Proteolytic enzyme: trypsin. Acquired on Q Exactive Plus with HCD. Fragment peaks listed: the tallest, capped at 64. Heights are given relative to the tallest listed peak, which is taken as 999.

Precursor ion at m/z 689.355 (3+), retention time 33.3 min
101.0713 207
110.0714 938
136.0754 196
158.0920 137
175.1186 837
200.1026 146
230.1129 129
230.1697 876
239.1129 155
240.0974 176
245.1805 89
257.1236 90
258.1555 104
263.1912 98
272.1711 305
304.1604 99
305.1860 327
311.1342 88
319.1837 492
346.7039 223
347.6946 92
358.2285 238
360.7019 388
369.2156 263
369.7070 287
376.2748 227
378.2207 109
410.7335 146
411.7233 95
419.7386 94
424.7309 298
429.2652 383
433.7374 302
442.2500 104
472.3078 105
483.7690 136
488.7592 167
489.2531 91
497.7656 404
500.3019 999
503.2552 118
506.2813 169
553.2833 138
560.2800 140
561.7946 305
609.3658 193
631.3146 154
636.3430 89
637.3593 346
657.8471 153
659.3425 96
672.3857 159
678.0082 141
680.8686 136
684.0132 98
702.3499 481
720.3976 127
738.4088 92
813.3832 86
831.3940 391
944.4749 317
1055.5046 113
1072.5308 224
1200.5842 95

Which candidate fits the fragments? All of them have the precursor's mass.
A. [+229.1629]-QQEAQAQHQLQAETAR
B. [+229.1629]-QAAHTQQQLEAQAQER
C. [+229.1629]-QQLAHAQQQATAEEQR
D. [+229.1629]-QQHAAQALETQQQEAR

Candidate B. Tally of matched b and y ions: 2 for A, 19 for B, 2 for C and 5 for D.

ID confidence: firm, 99%
Matched peaks: {"175.1186": "y1 +R", "304.1604": "y2 +E", "503.2552": "y4 +AQ", "631.3146": "y5 +Q", "702.3499": "y6 +A", "831.3940": "y7 +E", "944.4749": "y8 +L", "1072.5308": "y9 +Q", "1200.5842": "y10 +Q", "358.2285": "b1 +[+229.1629]-Q", "429.2652": "b2 +A", "500.3019": "b3 +A", "637.3593": "b4 +H", "319.1837": "b4^2", "738.4088": "b5 +T", "369.7070": "b5^2", "433.7374": "b6^2 +Q", "497.7656": "b7^2 +Q", "561.7946": "b8^2 +Q", "158.0920": "y1-NH3", "813.3832": "y7-H2O", "1055.5046": "y9-NH3", "720.3976": "b5-H2O", "360.7019": "b5-H2O^2", "424.7309": "b6-H2O^2", "488.7592": "b7-H2O^2", "489.2531": "b7-NH3^2", "553.2833": "b8-NH3^2", "472.3078": "a3", "609.3658": "a4", "200.1026": "int(AQ)", "230.1129": "int(TQ)", "239.1129": "int(HT)", "257.1236": "int(QQ)", "101.0713": "imm(Q)", "110.0714": "imm(H)", "230.1697": "whole tag"}